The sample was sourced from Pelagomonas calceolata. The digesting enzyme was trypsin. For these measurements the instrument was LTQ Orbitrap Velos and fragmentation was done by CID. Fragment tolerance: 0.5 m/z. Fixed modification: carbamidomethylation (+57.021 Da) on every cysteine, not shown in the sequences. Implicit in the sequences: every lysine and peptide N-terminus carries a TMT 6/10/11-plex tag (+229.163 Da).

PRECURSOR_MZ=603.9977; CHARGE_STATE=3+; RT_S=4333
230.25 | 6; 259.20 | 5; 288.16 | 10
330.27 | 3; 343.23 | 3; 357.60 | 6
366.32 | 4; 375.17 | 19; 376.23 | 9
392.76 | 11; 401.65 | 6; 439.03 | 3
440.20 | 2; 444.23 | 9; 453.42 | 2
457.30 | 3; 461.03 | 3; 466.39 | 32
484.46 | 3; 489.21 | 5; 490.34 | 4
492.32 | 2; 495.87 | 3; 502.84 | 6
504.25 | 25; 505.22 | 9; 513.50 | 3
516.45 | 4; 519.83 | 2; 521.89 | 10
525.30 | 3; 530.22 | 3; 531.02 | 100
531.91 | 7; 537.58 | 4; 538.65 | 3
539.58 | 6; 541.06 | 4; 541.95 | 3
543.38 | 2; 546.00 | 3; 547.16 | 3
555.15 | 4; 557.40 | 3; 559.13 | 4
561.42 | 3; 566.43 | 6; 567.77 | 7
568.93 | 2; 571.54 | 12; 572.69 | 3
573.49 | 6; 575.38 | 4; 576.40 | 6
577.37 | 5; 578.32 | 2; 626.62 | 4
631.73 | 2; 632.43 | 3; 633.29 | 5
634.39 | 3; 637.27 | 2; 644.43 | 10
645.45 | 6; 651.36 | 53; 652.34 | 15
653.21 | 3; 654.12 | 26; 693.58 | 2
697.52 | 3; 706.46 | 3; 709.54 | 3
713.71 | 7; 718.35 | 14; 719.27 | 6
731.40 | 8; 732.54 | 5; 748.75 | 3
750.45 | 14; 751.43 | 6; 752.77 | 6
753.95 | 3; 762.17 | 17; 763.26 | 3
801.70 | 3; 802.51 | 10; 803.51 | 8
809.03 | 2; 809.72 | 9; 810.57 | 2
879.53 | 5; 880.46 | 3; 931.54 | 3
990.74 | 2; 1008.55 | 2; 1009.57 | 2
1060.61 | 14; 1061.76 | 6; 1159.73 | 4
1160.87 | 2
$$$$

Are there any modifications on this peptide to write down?
No, nothing to report.

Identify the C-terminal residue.
Arginine, written R.

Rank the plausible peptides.
#1 TLSLSAEEVFESIR [99%]

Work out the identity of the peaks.
m/z 531.02: b8(2+)
m/z 651.36: y5
m/z 466.39: b7(2+)
m/z 654.12: b10(2+)
m/z 504.25: y4
m/z 375.17: y3
m/z 762.17: b12(2+)
m/z 652.34: y5 M+1
m/z 718.35: b11(2+)
m/z 750.45: y6
m/z 1060.61: b8
m/z 571.54: b9-H2O(2+)
m/z 802.51: b6
m/z 521.89: b8-H2O(2+)
m/z 644.43: b4
m/z 288.16: y2
m/z 505.22: y4 M+1
m/z 444.23: b2
m/z 731.40: b5
m/z 751.43: y6 M+1
m/z 1061.76: b8 M+1
m/z 879.53: y7
m/z 633.29: y5-H2O
m/z 931.54: b7
m/z 880.46: y7 M+1
m/z 1008.55: y8